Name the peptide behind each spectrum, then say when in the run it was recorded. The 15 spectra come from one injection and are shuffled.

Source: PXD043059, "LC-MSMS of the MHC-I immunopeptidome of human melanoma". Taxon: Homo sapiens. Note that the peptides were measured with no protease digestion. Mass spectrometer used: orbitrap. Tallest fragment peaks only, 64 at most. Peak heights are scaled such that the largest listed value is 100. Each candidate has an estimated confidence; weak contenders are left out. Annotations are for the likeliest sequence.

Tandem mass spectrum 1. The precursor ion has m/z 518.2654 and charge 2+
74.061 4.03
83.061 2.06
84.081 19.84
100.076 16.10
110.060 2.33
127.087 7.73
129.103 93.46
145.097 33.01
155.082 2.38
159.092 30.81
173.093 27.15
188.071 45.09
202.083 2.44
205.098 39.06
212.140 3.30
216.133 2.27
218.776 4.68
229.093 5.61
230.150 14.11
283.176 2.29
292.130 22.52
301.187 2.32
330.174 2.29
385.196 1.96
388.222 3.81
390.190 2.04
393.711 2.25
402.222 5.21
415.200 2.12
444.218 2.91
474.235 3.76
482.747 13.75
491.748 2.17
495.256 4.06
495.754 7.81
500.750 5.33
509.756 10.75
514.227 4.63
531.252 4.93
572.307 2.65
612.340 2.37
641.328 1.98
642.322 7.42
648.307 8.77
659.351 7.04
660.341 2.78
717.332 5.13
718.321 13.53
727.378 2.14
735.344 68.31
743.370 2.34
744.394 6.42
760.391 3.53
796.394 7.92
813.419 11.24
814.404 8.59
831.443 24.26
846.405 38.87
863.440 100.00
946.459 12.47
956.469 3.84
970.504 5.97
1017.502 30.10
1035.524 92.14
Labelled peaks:
- 205.10: y_1+
- 292.13: y_2+
- 648.31: y_5+
- 735.34: y_6+
- 863.44: y_7+
- 482.75: y_8++
- 173.09: b_2+
- 301.19: b_3+
- 388.22: b_4+
- 744.39: b_7+
- 831.44: b_8+
- 717.33: y_6-H2O+
- 718.32: y_6-NH3+
- 846.41: y_7-NH3+
- 474.24: y_8-NH3++
- 155.08: b_2-H2O+
- 283.18: b_3-H2O+
- 612.34: b_6-H2O+
- 727.38: b_7-NH3+
- 813.42: b_8-H2O+
- 814.40: b_8-NH3+
- 145.10: a_2+
- 509.76: prec-NH3++
- 1035.52: prec+
- 202.08: int. NS
- 212.14: int. TK-H2O
- 216.13: int. KS
- 229.09: int. NN
- 230.15: int. TK
- 74.06: imm(T)
- 84.08: imm(K-NH3)
- 159.09: imm(W)
Best match: ATKSKNNSW
Reliability: near certain, 99%
Other possibilities: -
Retention time: 14.9 min

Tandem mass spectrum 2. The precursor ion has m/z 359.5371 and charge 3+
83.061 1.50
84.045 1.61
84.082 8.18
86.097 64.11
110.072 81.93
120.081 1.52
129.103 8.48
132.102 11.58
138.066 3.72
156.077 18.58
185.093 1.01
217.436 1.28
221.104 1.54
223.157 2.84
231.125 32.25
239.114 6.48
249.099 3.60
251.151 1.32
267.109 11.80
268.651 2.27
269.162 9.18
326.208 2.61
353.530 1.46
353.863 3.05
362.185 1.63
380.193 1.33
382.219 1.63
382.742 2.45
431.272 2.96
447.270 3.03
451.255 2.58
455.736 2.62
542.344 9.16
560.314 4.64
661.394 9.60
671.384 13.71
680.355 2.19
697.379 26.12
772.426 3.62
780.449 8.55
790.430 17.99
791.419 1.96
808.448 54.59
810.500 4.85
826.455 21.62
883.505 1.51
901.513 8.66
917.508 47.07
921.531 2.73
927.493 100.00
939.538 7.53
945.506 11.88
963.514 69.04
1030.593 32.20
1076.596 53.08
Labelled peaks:
- 132.10: y_1+
- 269.16: y_2+
- 810.50: y_7+
- 939.54: y_8+
- 267.11: b_2+
- 380.19: b_3+
- 268.65: b_4++
- 680.36: b_6+
- 808.45: b_7+
- 945.51: b_8+
- 251.15: y_2-H2O+
- 921.53: y_8-H2O+
- 249.10: b_2-H2O+
- 362.19: b_3-H2O+
- 790.43: b_7-H2O+
- 791.42: b_7-NH3+
- 927.49: b_8-H2O+
- 239.11: a_2+
- 780.45: a_7+
- 917.51: a_8+
- 353.53: prec-H2O+++
- 353.86: prec-NH3+++
- 1076.60: prec+
- 84.05: imm(E-H2O)
- 84.08: imm(K-NH3)
- 86.10: imm(L/I)
- 110.07: imm(H)
Best match: HEIRSGKHI
Reliability: near certain, 99%
Other possibilities: -
Retention time: 12.7 min

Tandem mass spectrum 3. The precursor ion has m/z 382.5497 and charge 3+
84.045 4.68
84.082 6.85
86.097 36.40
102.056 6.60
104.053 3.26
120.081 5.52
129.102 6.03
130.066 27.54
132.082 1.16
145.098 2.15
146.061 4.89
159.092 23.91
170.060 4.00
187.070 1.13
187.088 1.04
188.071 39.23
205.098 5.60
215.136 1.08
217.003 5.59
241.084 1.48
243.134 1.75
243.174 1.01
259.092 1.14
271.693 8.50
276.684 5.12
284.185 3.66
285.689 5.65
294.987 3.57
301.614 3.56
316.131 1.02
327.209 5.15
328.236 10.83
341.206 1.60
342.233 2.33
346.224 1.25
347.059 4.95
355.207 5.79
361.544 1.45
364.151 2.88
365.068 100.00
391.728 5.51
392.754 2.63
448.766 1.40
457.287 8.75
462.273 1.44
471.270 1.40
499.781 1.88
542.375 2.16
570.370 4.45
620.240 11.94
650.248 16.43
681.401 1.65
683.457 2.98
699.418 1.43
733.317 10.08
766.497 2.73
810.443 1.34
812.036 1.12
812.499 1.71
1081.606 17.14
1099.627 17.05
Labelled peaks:
- 205.10: y_1+
- 457.29: b_4+
- 570.37: b_5+
- 285.69: b_5++
- 683.46: b_6+
- 342.23: b_6++
- 812.50: b_7+
- 471.27: b_8++
- 187.09: y_1-H2O+
- 316.13: y_2-H2O+
- 276.68: b_5-H2O++
- 462.27: b_8-H2O++
- 145.10: a_2+
- 542.38: a_5+
- 84.05: imm(E-H2O)
- 84.08: imm(K-NH3)
- 86.10: imm(L/I)
- 102.06: imm(E)
- 159.09: imm(W)
Best match: ATRKLIEEW
Reliability: near certain, 99%
Other possibilities: -
Retention time: 53.0 min

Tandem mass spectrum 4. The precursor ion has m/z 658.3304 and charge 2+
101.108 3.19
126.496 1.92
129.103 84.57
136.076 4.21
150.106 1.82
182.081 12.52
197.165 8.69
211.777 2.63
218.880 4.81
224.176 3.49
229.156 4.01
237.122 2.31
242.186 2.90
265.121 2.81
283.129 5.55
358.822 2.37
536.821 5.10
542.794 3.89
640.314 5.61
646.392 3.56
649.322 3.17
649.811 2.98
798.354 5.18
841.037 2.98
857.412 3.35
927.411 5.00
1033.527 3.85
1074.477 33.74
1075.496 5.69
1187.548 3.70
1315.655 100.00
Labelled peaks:
- 182.08: y_1+
- 283.13: y_2+
- 798.35: y_7+
- 927.41: y_8+
- 1074.48: y_9+
- 1187.55: y_10+
- 242.19: b_2+
- 646.39: b_5+
- 1033.53: b_9+
- 265.12: y_2-H2O+
- 224.18: b_2-H2O+
- 101.11: a_1+
- 649.32: prec-H2O++
- 649.81: prec-NH3++
- 1315.66: prec+
- 136.08: imm(Y)
Best match: KIFEKDQGSTY
Reliability: near certain, 99%
Other possibilities: -
Retention time: 34.4 min

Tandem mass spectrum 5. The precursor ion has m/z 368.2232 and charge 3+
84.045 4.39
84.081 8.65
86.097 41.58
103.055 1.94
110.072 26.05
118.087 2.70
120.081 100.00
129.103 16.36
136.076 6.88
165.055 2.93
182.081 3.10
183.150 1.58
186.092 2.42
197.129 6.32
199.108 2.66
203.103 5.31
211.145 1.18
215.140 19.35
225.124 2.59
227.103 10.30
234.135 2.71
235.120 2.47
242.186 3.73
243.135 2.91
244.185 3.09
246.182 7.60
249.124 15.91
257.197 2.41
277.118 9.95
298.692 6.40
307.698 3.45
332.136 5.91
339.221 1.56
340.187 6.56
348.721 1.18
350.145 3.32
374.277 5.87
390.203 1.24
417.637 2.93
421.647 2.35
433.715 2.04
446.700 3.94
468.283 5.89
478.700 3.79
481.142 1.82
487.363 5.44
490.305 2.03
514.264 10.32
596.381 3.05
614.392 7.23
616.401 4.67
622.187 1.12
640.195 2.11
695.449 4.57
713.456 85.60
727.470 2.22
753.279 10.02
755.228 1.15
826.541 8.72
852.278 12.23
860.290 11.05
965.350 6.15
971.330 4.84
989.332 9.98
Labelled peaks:
- 118.09: y_1+
- 246.18: y_2+
- 374.28: y_3+
- 487.36: y_4+
- 244.19: y_4++
- 616.40: y_5+
- 713.46: y_6+
- 826.54: y_7+
- 277.12: b_2+
- 390.20: b_3+
- 695.45: y_6-H2O+
- 348.72: y_6-NH3++
- 249.12: a_2+
- 183.15: int. LP-CO
- 199.11: int. PE-CO
- 211.15: int. LP
- 215.14: int. EL-CO
- 225.12: int. EL-H2O
- 227.10: int. PE
- 242.19: int. IK
- 243.14: int. EL
- 257.20: int. KK
- 340.19: int. ELP
- 468.28: int. PEIK
- 596.38: int. PEIKK
- 84.05: imm(E-H2O)
- 84.08: imm(K-NH3)
- 86.10: imm(L/I)
- 120.08: imm(F)
Best match: FELPEIKKV
Reliability: near certain, 99%
Other possibilities: -
Retention time: 67.2 min

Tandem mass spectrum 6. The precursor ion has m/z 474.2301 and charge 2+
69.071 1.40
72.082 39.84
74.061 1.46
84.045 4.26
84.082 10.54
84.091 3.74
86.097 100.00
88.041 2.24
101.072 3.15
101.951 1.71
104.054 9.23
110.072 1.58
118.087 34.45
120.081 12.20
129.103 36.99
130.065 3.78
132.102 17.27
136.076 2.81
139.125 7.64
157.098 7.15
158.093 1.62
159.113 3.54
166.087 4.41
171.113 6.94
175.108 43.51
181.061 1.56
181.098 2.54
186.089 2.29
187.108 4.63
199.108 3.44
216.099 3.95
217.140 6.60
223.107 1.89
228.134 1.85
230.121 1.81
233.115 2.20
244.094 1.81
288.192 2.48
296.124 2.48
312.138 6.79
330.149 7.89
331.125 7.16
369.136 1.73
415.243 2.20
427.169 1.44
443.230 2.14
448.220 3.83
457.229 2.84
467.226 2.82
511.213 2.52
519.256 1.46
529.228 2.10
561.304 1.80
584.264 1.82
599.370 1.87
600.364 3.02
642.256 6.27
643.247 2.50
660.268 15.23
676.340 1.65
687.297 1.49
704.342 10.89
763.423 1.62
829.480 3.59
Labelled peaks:
- 118.09: y_1+
- 175.11: y_2+
- 288.19: y_3+
- 216.10: b_2+
- 331.13: b_3+
- 529.23: b_5+
- 660.27: b_6+
- 157.10: y_2-H2O+
- 511.21: b_5-H2O+
- 642.26: b_6-H2O+
- 643.25: b_6-NH3+
- 171.11: int. IG
- 181.10: int. PT-H2O
- 199.11: int. PT
- 244.09: int. QD
- 312.14: int. PTM-H2O
- 330.15: int. PTM
- 443.23: int. PTMI
- 72.08: imm(V)
- 74.06: imm(T)
- 84.05: imm(Q-NH3)
- 86.10: imm(L/I)
- 88.04: imm(D)
- 101.07: imm(Q)
- 104.05: imm(M)
Best match: SQDPTMIGV
Reliability: near certain, 99%
Other possibilities: -
Retention time: 64.9 min

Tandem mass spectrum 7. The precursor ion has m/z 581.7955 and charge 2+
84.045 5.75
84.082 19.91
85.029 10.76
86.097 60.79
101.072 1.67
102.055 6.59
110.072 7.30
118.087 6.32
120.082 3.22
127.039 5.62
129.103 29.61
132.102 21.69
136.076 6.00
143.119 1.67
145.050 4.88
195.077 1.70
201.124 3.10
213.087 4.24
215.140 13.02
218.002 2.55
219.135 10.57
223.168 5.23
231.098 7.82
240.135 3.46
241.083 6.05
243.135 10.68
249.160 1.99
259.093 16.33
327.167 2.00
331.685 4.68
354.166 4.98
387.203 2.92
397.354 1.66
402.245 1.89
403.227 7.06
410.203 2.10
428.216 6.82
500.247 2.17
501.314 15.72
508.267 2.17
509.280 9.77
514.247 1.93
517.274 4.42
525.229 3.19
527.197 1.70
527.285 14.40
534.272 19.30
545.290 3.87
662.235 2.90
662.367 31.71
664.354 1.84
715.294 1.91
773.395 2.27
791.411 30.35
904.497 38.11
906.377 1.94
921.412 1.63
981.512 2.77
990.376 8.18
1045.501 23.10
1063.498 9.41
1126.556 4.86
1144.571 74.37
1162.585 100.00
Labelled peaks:
- 118.09: y_1+
- 403.23: y_3+
- 534.27: y_4+
- 662.37: y_5+
- 331.69: y_5++
- 791.41: y_6+
- 904.50: y_7+
- 517.27: y_8++
- 259.09: b_2+
- 1045.50: b_8+
- 773.40: y_6-H2O+
- 387.20: y_6-H2O++
- 508.27: y_8-H2O++
- 241.08: b_2-H2O+
- 354.17: b_3-H2O+
- 514.25: b_8-H2O++
- 102.06: a_1+
- 231.10: a_2+
- 1162.59: prec+
- 545.29: int. EKMR
- 84.05: imm(E-H2O)
- 84.08: imm(K-NH3)
- 86.10: imm(L/I)
Best match: EELEKMREV
Reliability: near certain, 99%
Other possibilities: -
Retention time: 39.9 min

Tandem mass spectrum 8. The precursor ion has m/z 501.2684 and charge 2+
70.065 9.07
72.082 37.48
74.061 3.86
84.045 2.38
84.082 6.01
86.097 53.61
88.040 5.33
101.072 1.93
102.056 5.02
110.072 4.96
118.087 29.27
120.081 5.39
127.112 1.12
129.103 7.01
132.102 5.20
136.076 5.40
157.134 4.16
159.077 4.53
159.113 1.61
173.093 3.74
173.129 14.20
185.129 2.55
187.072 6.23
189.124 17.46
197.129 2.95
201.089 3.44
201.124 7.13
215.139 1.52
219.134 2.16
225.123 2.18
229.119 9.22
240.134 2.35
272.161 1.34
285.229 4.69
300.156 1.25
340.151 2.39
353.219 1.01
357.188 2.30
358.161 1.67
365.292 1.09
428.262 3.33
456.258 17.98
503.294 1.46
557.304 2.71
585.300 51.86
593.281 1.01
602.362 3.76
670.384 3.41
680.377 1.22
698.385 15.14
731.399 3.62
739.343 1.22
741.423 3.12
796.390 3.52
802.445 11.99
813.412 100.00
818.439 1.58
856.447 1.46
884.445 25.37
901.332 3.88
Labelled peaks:
- 118.09: y_1+
- 189.12: y_2+
- 357.19: b_3+
- 456.26: b_4+
- 585.30: b_5+
- 698.39: b_6+
- 813.41: b_7+
- 884.45: b_8+
- 680.38: b_6-H2O+
- 796.39: b_7-NH3+
- 428.26: a_4+
- 557.30: a_5+
- 159.08: int. DA-CO
- 173.09: int. EA-CO
- 187.07: int. DA
- 201.09: int. EA
- 201.12: int. VE-CO
- 229.12: int. VE
- 300.16: int. EAV
- 340.15: int. ELD-H2O
- 358.16: int. ELD
- 72.08: imm(V)
- 84.05: imm(E-H2O)
- 86.10: imm(L/I)
- 88.04: imm(D)
- 102.06: imm(E)
Best match: REAVELDAV
Reliability: near certain, 99%
Other possibilities: -
Retention time: 54.3 min

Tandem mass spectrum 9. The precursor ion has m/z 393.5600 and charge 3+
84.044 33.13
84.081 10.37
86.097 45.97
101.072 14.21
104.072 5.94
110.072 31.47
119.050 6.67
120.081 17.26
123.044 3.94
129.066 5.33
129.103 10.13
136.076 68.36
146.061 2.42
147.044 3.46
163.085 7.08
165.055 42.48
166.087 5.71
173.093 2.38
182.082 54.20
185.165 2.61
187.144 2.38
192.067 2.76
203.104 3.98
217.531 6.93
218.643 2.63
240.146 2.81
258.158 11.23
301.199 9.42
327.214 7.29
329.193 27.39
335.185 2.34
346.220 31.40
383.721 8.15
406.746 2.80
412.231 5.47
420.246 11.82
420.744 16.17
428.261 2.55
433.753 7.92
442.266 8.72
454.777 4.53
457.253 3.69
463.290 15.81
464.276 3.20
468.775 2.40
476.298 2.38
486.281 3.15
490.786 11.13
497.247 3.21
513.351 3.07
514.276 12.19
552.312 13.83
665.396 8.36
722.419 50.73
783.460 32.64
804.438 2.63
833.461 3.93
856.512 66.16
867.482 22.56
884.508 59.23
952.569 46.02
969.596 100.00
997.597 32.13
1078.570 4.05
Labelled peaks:
- 182.08: y_1+
- 552.31: y_4+
- 665.40: y_5+
- 722.42: y_6+
- 258.16: b_2+
- 329.19: b_3+
- 457.25: b_4+
- 514.28: b_5+
- 783.46: b_7+
- 884.51: b_8+
- 997.60: b_9+
- 833.46: y_7-NH3+
- 240.15: b_2-H2O+
- 497.25: b_5-NH3+
- 383.72: b_7-NH3++
- 867.48: b_8-NH3+
- 433.75: b_8-H2O++
- 490.79: b_9-NH3++
- 301.20: a_3+
- 486.28: a_5+
- 856.51: a_8+
- 969.60: a_9+
- 173.09: int. TA
- 327.21: int. GLR
- 428.26: int. GLRT
- 84.04: imm(Q-NH3)
- 86.10: imm(L/I)
- 101.07: imm(Q)
- 136.08: imm(Y)
Best match: RTAQGLRTLY
Reliability: near certain, 99%
Other possibilities: -
Retention time: 43.8 min

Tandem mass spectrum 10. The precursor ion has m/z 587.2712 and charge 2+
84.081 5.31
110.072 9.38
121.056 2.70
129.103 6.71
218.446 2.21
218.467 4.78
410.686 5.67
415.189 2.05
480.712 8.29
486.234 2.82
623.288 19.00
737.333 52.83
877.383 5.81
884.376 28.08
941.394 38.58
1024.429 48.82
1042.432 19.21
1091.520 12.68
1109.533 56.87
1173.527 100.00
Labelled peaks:
- 415.19: b_3+
- 486.23: b_4+
- 623.29: b_5+
- 737.33: b_6+
- 884.38: b_7+
- 941.39: b_8+
- 1042.43: b_9+
- 1024.43: b_9-H2O+
- 1173.53: prec+
- 110.07: imm(H)
Best match: REEAHNM(ox)GTI
Reliability: near certain, 99%
Other possibilities: -
Retention time: 18.6 min

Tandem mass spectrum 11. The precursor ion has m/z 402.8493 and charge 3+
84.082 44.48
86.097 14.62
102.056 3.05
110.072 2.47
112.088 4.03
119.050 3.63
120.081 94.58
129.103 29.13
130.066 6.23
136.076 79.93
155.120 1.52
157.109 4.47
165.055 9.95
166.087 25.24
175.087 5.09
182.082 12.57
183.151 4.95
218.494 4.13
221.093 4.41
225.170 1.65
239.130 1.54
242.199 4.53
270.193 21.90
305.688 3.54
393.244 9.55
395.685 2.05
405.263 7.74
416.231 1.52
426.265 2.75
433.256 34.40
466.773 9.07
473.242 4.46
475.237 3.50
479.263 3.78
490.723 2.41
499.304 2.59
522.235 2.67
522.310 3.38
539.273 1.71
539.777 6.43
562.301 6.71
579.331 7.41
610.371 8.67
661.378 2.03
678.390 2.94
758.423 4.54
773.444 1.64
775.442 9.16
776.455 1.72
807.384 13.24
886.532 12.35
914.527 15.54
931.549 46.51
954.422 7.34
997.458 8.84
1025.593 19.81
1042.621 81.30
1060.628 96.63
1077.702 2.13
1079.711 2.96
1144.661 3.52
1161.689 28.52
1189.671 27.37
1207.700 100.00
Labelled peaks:
- 182.08: y_1+
- 522.24: b_4+
- 807.38: b_6+
- 954.42: b_7+
- 395.69: b_6-NH3++
- 84.08: imm(K-NH3)
- 102.06: imm(E)
- 112.09: imm(R-NH3)
- 120.08: imm(F)
- 136.08: imm(Y)
Best match: KMFDERM(ox)AY
Reliability: very likely, 95%
Other possibilities: -
Probable second peptide in the scan: RLYPVREKF (3+), giving y_1+ 166.09, b_2+ 270.19, b_3+ 433.26, y_5+ 678.39, y_6+ 775.44, b_7+ 914.53, b_8+ 1042.62
Retention time: 41.2 min

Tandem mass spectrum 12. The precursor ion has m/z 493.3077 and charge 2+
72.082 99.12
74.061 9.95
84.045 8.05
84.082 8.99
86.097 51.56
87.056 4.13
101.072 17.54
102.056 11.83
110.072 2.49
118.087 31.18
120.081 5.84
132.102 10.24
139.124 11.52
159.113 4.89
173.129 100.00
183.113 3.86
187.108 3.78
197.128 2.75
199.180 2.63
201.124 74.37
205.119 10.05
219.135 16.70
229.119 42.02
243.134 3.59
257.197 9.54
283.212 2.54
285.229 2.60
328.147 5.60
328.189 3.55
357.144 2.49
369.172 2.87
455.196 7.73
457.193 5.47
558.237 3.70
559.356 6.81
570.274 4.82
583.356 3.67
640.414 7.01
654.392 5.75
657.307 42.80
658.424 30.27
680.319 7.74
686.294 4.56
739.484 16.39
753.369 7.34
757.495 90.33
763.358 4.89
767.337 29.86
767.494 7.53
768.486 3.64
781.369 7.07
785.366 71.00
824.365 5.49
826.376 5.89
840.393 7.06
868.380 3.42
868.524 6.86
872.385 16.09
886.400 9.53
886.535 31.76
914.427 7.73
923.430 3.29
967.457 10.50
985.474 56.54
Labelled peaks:
- 118.09: y_1+
- 219.14: y_2+
- 559.36: y_5+
- 658.42: y_6+
- 757.50: y_7+
- 886.54: y_8+
- 229.12: b_2+
- 328.19: b_3+
- 583.36: b_5+
- 654.39: b_6+
- 868.52: b_8+
- 640.41: y_6-H2O+
- 739.48: y_7-H2O+
- 201.12: a_2+
- 72.08: imm(V)
- 74.06: imm(T)
- 84.05: imm(E-H2O)
- 86.10: imm(L/I)
- 102.06: imm(E)
Best match: VEVVRALTV
Reliability: near certain, 99%
Other possibilities: -
Retention time: 65.7 min

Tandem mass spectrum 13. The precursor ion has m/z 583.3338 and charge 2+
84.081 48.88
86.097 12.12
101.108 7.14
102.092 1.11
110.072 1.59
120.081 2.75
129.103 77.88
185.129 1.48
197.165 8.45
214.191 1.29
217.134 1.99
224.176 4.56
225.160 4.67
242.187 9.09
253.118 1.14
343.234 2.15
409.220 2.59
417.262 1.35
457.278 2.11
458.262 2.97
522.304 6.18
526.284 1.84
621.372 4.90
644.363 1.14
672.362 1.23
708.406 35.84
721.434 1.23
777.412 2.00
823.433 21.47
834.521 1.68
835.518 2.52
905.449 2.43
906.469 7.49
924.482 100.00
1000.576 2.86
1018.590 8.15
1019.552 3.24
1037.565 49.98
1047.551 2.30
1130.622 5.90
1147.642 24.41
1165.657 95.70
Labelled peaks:
- 253.12: y_2+
- 409.22: y_3+
- 522.30: y_4+
- 621.37: y_5+
- 708.41: y_6+
- 823.43: y_7+
- 924.48: y_8+
- 1037.57: y_9+
- 242.19: b_2+
- 343.23: b_3+
- 458.26: b_4+
- 644.36: b_6+
- 457.28: b_8++
- 1000.58: b_9+
- 906.47: y_8-H2O+
- 1019.55: y_9-H2O+
- 224.18: b_2-H2O+
- 225.16: b_2-NH3+
- 101.11: a_1+
- 214.19: a_2+
- 1165.66: prec+
- 84.08: imm(K-NH3)
- 86.10: imm(L/I)
- 120.08: imm(F)
Best match: KLTDSVLRSF
Reliability: near certain, 99%
Other possibilities: -
Retention time: 64.4 min

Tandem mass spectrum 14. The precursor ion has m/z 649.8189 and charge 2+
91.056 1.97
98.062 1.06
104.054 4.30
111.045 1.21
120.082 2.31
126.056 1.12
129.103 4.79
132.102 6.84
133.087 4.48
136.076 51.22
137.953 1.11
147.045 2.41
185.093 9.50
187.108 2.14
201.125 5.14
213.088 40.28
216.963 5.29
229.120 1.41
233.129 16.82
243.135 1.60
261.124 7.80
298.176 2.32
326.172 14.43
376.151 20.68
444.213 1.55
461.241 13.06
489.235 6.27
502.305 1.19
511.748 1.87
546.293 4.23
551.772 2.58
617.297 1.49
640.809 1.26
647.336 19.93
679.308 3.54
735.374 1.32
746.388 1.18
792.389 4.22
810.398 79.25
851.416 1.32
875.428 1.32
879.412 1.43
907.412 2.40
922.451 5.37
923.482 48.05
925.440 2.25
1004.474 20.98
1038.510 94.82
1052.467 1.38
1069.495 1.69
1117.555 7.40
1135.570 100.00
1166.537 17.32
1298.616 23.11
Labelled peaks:
- 132.10: y_1+
- 546.29: y_4+
- 647.34: y_5+
- 810.40: y_6+
- 923.48: y_7+
- 1038.51: y_8+
- 1135.57: y_9+
- 261.12: b_2+
- 376.15: b_3+
- 489.24: b_4+
- 243.14: y_2-H2O+
- 792.39: y_6-H2O+
- 1117.56: y_9-H2O+
- 233.13: a_2+
- 461.24: a_4+
- 640.81: prec-H2O++
- 185.09: int. PD-CO
- 201.13: int. DI-CO
- 213.09: int. PD
- 229.12: int. DI
- 326.17: int. PDI
- 746.39: int. PDIYTR
- 136.08: imm(Y)
Best match: YPDIYTREEL
Reliability: near certain, 99%
Other possibilities: -
Retention time: 64.5 min

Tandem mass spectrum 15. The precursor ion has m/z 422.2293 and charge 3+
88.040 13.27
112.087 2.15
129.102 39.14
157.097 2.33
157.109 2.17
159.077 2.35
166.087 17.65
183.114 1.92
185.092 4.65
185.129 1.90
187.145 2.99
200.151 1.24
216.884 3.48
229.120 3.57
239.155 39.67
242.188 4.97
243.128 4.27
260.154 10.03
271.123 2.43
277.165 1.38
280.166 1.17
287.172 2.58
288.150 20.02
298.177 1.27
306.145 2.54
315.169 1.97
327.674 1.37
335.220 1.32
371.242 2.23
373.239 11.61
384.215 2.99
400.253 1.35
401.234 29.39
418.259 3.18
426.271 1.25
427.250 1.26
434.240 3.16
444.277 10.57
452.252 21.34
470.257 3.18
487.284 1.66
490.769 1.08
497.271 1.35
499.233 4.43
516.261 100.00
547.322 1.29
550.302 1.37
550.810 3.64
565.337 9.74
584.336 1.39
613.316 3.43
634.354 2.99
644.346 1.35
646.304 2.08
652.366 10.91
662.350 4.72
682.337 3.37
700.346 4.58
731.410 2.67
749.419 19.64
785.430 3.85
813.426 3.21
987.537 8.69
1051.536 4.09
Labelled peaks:
- 166.09: y_1+
- 452.25: y_4+
- 565.34: y_5+
- 652.37: y_6+
- 749.42: y_7+
- 288.15: b_2+
- 401.23: b_3+
- 516.26: b_4+
- 613.32: b_5+
- 700.35: b_6+
- 813.43: b_7+
- 550.30: b_10++
- 306.15: y_3-H2O+
- 434.24: y_4-H2O+
- 547.32: y_5-H2O+
- 634.35: y_6-H2O+
- 731.41: y_7-H2O+
- 271.12: b_2-NH3+
- 499.23: b_4-NH3+
- 682.34: b_6-H2O+
- 490.77: b_9-H2O++
- 260.15: a_2+
- 373.24: a_3+
- 157.10: int. PS-CO
- 159.08: int. GT
- 185.09: int. PS
- 229.12: int. LD
- 242.19: int. IK
- 280.17: int. PSI-H2O
- 287.17: int. KGT
- 298.18: int. PSI
- 400.25: int. IKGT
- 426.27: int. PSIK
- 88.04: imm(D)
- 112.09: imm(R-NH3)
Best match: RMLDPSIKGTF
Reliability: near certain, 99%
Other possibilities: -
Retention time: 59.7 min